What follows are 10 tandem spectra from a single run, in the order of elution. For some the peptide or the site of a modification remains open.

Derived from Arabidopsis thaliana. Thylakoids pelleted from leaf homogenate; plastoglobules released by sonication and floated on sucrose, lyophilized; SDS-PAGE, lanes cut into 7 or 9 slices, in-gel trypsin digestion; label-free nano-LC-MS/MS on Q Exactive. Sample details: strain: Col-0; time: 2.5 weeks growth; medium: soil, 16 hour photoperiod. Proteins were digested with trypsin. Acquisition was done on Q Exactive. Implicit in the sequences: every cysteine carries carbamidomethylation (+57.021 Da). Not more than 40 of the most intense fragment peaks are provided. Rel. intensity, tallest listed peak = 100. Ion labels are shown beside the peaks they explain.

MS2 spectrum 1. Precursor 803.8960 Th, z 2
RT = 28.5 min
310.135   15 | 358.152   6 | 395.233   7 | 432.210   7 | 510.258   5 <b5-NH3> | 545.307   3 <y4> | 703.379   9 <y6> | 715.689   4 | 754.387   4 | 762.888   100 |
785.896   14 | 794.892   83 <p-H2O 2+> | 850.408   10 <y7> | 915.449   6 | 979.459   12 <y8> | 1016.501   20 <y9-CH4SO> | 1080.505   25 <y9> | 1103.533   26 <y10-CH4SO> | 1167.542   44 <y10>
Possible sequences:
#1 QPTLSTEM[+15.9949]GTLQER (0.90)
Modifications: oxidation on M8; Error: +6.6 ppm; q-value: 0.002; Measured neutral mass: 1605.777 Da

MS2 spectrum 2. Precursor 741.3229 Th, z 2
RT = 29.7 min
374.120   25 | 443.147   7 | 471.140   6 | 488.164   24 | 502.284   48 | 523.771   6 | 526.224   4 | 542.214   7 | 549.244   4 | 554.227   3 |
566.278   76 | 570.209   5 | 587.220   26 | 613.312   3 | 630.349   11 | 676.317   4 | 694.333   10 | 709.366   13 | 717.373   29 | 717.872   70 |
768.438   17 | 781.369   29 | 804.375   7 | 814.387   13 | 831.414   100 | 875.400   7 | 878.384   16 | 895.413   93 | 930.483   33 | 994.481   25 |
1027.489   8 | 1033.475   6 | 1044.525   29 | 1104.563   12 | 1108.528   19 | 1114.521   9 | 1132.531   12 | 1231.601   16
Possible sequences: unknown
Measured neutral mass: 1480.631 Da

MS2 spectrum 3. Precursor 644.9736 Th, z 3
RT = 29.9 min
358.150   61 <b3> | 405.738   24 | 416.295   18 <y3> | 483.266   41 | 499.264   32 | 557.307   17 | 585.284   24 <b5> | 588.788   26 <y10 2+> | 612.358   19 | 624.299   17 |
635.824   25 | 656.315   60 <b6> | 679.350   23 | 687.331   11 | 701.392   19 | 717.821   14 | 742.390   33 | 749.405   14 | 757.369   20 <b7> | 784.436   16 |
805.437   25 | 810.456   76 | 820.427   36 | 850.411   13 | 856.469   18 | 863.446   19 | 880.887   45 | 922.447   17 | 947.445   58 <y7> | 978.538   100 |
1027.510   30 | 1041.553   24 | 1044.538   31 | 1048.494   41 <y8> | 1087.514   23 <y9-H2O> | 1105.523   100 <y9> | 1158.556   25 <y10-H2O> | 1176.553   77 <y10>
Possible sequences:
#1 GHYLNATAGTCE[-18.0106]EMIKR (0.30)
#2 GHYLNATAGTCE[-18.0106]EMLKR (0.30)
#3 GHYLNATAGTCEE[-18.0106]MIKR (0.30)
Measured neutral mass: 1931.899 Da

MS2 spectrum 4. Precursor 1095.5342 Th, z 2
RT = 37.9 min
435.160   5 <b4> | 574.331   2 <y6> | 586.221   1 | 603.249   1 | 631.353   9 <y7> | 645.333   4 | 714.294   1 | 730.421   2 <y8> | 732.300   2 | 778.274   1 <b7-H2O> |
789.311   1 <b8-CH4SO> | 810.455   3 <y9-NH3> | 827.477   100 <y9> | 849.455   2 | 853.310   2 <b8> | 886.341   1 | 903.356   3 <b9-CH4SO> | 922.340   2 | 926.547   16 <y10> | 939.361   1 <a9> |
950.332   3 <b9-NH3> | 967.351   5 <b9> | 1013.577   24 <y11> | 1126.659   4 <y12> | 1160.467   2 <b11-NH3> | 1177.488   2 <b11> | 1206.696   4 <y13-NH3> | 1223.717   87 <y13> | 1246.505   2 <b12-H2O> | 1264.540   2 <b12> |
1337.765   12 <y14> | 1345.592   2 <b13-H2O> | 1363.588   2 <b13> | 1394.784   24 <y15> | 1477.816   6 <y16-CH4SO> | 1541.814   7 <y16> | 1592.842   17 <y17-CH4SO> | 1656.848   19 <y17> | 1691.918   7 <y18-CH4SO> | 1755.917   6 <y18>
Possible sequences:
#1 GM[+31.9898]DVVDM[+15.9949]GNPLSVPVGGATLGR (0.85)
Modifications: dioxidation on M2 and oxidation on M7; Error: +3.7 ppm; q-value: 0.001; Measured neutral mass: 2189.054 Da

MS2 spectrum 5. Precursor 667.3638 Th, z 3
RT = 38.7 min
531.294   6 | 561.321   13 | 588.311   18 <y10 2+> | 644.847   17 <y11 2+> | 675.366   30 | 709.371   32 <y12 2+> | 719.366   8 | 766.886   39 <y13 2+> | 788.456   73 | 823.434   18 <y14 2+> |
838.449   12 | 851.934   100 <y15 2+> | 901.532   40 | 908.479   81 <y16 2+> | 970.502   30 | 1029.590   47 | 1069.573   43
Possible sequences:
#1 AILGLDELSEEDRLTVAR (0.90)
Modifications: none; Error: +5.5 ppm; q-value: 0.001; Measured neutral mass: 1999.070 Da

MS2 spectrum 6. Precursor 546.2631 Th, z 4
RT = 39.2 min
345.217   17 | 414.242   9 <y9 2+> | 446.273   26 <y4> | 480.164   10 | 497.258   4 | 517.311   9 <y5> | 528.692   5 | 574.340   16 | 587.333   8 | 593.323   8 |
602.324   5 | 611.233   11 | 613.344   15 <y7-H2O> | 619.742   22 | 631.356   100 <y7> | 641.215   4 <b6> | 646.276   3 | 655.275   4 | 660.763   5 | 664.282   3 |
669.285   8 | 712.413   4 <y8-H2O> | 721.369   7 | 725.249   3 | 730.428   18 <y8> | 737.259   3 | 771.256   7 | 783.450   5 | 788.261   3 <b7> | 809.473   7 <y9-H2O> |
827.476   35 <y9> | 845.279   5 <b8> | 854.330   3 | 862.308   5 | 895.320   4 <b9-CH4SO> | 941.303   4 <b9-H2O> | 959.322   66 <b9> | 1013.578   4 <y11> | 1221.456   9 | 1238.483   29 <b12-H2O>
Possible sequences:
#1 GMDVVDM[+15.9949]GNPLSVPVGGATLGR plus an aluminium ion in place of three protons (+23.958 Da), site not determined (0.75)
#2 GM[+15.9949]DVVDMGNPLSVPVGGATLGR with an aluminium ion in place of three protons (+23.958 Da); the site is not settled (0.10)
Measured neutral mass: 2181.023 Da

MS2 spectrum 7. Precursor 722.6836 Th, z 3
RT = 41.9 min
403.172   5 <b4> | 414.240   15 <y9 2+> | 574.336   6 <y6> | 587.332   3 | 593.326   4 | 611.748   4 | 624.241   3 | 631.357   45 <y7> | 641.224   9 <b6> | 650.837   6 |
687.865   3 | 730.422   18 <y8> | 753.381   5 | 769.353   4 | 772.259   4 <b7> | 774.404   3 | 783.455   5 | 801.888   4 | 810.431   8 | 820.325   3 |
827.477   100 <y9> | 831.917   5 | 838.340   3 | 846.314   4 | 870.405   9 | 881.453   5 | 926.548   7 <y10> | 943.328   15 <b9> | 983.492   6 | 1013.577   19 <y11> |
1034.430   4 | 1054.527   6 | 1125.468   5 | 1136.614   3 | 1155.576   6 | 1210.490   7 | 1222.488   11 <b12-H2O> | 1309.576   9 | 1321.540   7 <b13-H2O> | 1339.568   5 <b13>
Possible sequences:
#1 GMDVVDMGNPLSVPVGGATLGR plus an aluminium ion in place of three protons (+23.958 Da), site not determined (0.40)
Measured neutral mass: 2165.029 Da

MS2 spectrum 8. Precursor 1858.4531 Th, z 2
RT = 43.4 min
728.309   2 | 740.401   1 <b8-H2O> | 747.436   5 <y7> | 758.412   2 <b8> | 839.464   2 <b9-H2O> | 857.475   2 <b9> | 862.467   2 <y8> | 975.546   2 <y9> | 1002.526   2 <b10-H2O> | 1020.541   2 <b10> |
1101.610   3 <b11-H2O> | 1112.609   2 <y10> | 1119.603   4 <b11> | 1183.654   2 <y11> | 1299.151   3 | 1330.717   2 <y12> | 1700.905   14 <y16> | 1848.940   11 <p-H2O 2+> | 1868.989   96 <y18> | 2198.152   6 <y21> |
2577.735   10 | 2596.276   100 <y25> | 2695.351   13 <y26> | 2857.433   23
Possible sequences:
#1 GSITSIQAVYVPADDLTDPAPATTFAHLDATTVLSR via the M+1 peak (0.90)
Modifications: none; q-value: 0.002; Measured neutral mass: 3714.892 Da (M+1 peak)

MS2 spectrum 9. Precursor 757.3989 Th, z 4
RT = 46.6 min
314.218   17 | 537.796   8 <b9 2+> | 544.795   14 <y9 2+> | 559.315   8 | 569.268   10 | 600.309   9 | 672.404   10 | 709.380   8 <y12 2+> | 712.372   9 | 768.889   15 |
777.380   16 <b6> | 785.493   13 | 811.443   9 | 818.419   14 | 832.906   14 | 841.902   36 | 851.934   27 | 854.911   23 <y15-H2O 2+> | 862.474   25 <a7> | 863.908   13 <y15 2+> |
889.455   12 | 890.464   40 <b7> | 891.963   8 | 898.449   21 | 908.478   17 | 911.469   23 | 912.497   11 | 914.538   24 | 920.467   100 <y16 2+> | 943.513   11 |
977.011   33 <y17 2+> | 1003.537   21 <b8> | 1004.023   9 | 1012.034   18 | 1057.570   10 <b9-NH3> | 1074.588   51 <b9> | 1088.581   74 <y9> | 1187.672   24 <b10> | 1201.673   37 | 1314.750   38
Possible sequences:
#1 YKELQDIIAILGLDELSEEDRLTVAR, carrying an aluminium ion in place of three protons (+23.958 Da) at an undetermined site (0.40)
Measured neutral mass: 3025.566 Da

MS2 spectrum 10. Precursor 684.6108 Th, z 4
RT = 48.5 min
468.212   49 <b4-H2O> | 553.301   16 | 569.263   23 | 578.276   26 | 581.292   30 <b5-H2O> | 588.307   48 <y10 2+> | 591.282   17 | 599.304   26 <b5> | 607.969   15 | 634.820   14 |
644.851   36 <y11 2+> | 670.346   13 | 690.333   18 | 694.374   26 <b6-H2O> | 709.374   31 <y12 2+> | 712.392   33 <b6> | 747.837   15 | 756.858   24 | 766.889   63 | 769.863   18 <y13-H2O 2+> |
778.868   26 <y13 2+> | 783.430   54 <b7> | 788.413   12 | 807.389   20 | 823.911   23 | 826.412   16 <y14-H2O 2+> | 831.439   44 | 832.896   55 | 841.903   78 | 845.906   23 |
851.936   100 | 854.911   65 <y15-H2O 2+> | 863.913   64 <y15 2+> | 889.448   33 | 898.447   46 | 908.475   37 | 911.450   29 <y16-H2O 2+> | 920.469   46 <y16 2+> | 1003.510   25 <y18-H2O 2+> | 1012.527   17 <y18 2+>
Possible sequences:
#1 ELQDIIAILGLDELSEEDRLTVAR plus an aluminium ion in place of three protons (+23.958 Da), site not determined (0.40)
Measured neutral mass: 2734.414 Da